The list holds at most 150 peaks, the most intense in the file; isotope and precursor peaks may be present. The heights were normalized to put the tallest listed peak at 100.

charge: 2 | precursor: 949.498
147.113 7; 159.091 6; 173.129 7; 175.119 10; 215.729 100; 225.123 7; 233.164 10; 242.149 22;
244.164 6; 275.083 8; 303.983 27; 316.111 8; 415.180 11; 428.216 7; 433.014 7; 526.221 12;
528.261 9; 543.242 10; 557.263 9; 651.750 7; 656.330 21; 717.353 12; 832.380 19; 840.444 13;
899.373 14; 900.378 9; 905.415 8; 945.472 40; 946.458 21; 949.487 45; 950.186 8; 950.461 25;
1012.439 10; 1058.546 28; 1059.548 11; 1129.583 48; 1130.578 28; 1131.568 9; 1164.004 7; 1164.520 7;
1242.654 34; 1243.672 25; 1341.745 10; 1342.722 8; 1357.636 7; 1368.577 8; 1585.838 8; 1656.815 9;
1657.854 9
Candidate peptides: {"IQADEVIAILDQEQQGK": "99%"}
Molecular formula: C81H136N22O30 | Theoretical neutral mass: 1896.9793 Da | Cleavages seen: 11 of 16 | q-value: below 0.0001 | Species: Bos taurus | Observed mass: 1896.981 Da | Order not shown by the fragments: I1-Q2, Q12-G16
Fragment ions: y1 = 147.113 | b2-NH3 = 225.123 | b2 = 242.149 | int(ADE) = 316.111 | int(ADEV) = 415.180 | b4 = 428.216 | b5 = 557.263 | b6 = 656.330 | y6 = 717.353 | y7 = 832.380 | b8 = 840.444 | y8 = 945.472 | y9 = 1058.546 | y9 iso1 = 1059.548 | y10 = 1129.583 | y10 iso1 = 1130.578 | y11 = 1242.654 | y12 = 1341.745 | y14 = 1585.838 | y15 = 1656.815

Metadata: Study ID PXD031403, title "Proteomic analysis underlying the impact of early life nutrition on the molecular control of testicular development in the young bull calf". The sample analysed here came from Bos taurus. Testis tissue homogenized, digested with PreOmics iST kit; label-free DDA on Q Exactive HF-X with M-Class UPLC, C18 column, 85 min gradient. Sample details: material: testes parenchyma. Cleavage enzyme: trypsin. These are HCD spectra.